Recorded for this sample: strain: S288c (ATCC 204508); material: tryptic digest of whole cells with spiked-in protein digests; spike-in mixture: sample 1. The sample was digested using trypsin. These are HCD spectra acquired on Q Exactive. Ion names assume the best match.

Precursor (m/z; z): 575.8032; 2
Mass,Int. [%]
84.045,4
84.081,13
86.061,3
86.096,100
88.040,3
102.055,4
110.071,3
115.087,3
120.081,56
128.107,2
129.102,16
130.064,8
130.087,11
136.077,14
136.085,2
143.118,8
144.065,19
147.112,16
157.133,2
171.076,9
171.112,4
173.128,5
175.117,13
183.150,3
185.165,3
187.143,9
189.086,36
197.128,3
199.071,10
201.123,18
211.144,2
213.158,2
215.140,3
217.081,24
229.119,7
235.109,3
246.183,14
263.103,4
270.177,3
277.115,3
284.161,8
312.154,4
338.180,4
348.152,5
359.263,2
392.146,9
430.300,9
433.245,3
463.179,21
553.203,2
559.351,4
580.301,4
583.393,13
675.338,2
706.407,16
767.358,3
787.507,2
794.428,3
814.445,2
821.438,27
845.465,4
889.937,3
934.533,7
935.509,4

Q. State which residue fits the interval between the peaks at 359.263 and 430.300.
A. Difference 71.037, in line with alanine (A) (residue mass 71.037).

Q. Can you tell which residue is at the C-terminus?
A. Lysine (K).

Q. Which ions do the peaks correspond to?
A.
m/z 147.112: y1
m/z 246.183: y2
m/z 359.263: y3
m/z 430.300: y4
m/z 559.351: y5
m/z 706.407: y6
m/z 821.438: y7
m/z 934.533: y8
m/z 217.081: b2
m/z 129.102: y1-H2O
m/z 130.087: y1-NH3
m/z 199.071: b2-H2O
m/z 312.154: b3-H2O
m/z 88.040: a1
m/z 189.086: a2
m/z 185.165: int IV-CO
m/z 187.143: int TI-CO
m/z 197.128: int TI-H2O
m/z 201.123: int ID-CO
m/z 213.158: int IV
m/z 215.140: int TI
m/z 229.119: int ID
m/z 235.109: int DF-CO
m/z 263.103: int DF
m/z 277.115: int FE
m/z 348.152: int FEA
m/z 392.146: int DFE
m/z 463.179: int DFEA
m/z 84.045: immonium E-H2O
m/z 84.081: immonium K-NH3
m/z 86.096: immonium L/I
m/z 102.055: immonium E
m/z 120.081: immonium F

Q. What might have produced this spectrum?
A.
#1 DTIDFEAIVK, secure, 99%

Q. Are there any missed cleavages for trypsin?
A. No missed cleavages.

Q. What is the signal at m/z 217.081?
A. m/z 217.081 is labelled b2, which refers to the first 2 residues (DT), charge 1+.

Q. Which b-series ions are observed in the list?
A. b2.